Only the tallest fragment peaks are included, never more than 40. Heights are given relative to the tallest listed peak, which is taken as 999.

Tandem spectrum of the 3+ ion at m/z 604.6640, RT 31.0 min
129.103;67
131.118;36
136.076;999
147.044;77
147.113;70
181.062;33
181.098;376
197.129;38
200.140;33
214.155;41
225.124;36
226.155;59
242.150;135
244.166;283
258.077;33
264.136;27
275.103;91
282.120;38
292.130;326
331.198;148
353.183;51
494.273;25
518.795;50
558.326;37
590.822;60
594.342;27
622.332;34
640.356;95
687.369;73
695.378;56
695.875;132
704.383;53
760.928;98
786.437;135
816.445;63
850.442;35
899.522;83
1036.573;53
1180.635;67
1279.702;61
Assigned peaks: 147.11 (y1 +K), 244.17 (y2 +P), 331.20 (y3 +S), 558.33 (y5 +QV), 687.37 (y6 +E), 786.44 (y7 +V), 899.52 (y8 +I), 1036.57 (y9 +H), 518.80 (y9^2), 1180.64 (y11 +GS), 590.82 (y11^2), 1279.70 (y12 +V), 640.36 (y12^2), 704.38 (y13^2 +Q), 760.93 (y14^2 +I), 292.13 (b2 +YQ), 129.10 (y1-H2O), 226.16 (y2-H2O), 695.38 (y13-H2O^2), 695.88 (y13-NH3^2), 816.45 (y15-NH3^2), 275.10 (b2-NH3), 264.14 (a2), 214.16 (QI-CO internal), 242.15 (QI internal), 282.12 (GSH internal), 136.08 (Y immonium)
Hits:
* YQIQVGSHIVEQVSPK [firm, 99%]
Calculated monoisotopic mass: 1810.9577 Da
Mass error: +6.8 ppm
Bond coverage: 12 of 15
Protein match: Vitellogenin A (VgA, A0A1L5LBJ0)

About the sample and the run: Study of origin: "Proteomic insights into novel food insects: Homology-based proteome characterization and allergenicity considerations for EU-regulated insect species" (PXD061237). The sample: material: dried whole insect powder. The digest was prepared with trypsin. The spectra were recorded on Q Exactive HF.